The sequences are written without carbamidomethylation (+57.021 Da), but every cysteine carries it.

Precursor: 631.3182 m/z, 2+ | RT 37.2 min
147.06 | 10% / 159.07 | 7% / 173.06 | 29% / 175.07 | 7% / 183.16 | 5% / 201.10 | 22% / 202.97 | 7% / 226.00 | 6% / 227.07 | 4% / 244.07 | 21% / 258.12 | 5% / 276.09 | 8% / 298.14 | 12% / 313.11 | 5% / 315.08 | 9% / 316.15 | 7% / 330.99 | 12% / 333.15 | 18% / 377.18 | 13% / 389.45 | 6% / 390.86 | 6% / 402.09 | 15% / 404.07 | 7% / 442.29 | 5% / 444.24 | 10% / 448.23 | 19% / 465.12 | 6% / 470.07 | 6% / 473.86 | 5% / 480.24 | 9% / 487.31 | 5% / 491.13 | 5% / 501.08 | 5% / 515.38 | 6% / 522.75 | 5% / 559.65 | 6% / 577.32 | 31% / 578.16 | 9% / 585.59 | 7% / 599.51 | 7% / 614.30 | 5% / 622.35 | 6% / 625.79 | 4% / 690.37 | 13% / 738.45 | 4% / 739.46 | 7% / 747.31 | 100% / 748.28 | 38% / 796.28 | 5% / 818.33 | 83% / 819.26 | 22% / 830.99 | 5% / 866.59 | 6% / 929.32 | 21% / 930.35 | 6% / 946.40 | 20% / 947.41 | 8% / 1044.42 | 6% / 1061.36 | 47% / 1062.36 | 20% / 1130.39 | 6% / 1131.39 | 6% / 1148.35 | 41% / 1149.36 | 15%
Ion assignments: 147.06 = y1 +K, 276.09 = y2 +E, 377.18 = y3 +T, 448.23 = y4 +A, 577.32 = y5 +E, 690.37 = y6 +L, 747.31 = y7 +G, 818.33 = y8 +A, 946.40 = y9 +Q, 473.86 = y9 2+, 1061.36 = y10 +D, 1148.35 = y11 +S, 201.10 = b2 +LS, 316.15 = b3 +D, 444.24 = b4 +Q, 258.12 = y2-H2O, 929.32 = y9-NH3, 1044.42 = y10-NH3, 1131.39 = y11-NH3, 183.16 = b2-H2O, 298.14 = b3-H2O, 796.28 = b8-H2O, 173.06 = a2, 487.31 = a5, 622.35 = p-H2O 2+, 578.16 = y5 iso1, 748.28 = y7 iso1, 819.26 = y8 iso1, 930.35 = y9-NH3 iso1, 947.41 = y9 iso1, 1062.36 = y10 iso1, 1149.36 = y11 iso1
Interpretation: LSDQAGLEATEK 0.99
Modified residues: none; Molecular formula: C52H88N14O22; Calculated monoisotopic mass: 1260.6198 Da; Matched intensity: 73%; Protein: Lipoprotein (HMPREF0389_01457, D6GTL9); Position in protein: 164-175; Taxon: Filifactor alocis; Measured neutral mass: 1260.622 Da; Residues the ladder does not order: none

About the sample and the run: Taxon: Filifactor alocis. Experimental condition: material: cells; medium: fastidious anaerobe agar; time: 3 days; extract: tryptic digest (PreOmics iST). Protein cleavage by trypsin. Tandem mass spectra were obtained on Orbitrap Fusion by means of HCD fragmentation. Fragment masses are of low resolution, good to about 0.5 m/z.